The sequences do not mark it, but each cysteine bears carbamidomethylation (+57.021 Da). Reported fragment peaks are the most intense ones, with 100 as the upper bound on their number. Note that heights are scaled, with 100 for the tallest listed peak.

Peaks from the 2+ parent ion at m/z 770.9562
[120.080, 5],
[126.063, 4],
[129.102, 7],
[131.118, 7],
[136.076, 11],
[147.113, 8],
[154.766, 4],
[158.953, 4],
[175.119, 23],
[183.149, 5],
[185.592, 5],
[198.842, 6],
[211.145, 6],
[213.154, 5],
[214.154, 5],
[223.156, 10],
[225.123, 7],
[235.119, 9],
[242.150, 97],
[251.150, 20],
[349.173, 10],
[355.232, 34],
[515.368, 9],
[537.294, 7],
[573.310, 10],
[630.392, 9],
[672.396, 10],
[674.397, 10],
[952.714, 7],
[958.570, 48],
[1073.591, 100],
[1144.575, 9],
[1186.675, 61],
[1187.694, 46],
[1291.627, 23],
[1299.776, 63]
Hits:
- IQIIDSQIDVLKR 99%
Matched intensity: 66%
Bonds covered: 7 of 12
Organism: Trichoplusia ni
Fragment matches:
y1 175.119
a2 214.154
b2-NH3 225.123
b2 242.150
b3 355.232
y4 515.368
y9²⁺ 537.294
y5 630.392
y8 958.570
y9 1073.591
y10 1186.675
y11 1299.776

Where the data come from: The study's record names Spodoptera frugiperda and Trichoplusia ni. Recorded for this sample: strain: High Five; material: cells; extract: tryptic peptides, high pH reversed-phase prefractionated; method: MaxQuant Andromeda peak list, HCD FTMS. Cleavage enzyme: trypsin. Where isotope peaks gave a fragment's charge, it was converted to its singly charged m/z.